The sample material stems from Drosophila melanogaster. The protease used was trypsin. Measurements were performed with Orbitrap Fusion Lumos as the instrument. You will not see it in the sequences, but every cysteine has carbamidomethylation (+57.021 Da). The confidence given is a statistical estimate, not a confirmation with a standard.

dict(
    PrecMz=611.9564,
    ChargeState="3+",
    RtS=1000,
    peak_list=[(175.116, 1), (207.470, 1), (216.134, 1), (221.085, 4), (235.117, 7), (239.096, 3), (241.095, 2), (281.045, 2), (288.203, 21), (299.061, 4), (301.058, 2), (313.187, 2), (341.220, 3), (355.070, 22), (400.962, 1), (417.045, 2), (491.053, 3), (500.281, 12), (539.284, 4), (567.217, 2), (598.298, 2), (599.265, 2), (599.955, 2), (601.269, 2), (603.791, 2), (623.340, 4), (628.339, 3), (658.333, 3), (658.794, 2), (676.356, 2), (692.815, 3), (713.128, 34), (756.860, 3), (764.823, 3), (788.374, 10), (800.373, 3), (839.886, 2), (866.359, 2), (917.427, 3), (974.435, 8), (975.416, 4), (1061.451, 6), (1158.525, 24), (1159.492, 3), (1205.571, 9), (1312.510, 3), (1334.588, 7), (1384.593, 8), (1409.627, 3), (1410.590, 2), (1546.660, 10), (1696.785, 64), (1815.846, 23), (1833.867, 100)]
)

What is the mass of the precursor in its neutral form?
1832.847 Da, the result of (m/z minus 1.00728) times 3.

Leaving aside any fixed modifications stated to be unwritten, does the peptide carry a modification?
None.

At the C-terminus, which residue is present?
Arginine, symbol R.

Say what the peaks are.
y15 = 1696.785; y10 = 1158.525; y2 = 288.203; y4 = 500.281; b14 = 1546.660; y6 = 788.374; y8 = 974.435; y12 = 1384.593; b12 = 1334.588; b2 = 235.117; y9 = 1061.451; internal PSKPE = 539.284; b6-H2O = 658.333; y5 = 628.339; y12 2+ = 692.815; b14-H2O 2+ = 764.823; y13 2+ = 756.860; y7 = 917.427; y14 2+ = 800.373; internal PSK = 313.187; y15-H2O 2+ = 839.886; b12-H2O 2+ = 658.794; y1 = 175.116; internal SK = 216.134

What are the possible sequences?
#1 HPSKPEPSGECQPDLR, probability 99%

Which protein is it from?
Chromatin assembly factor 1 p55 subunit (Caf1-55, Q24572), residues 161 to 176.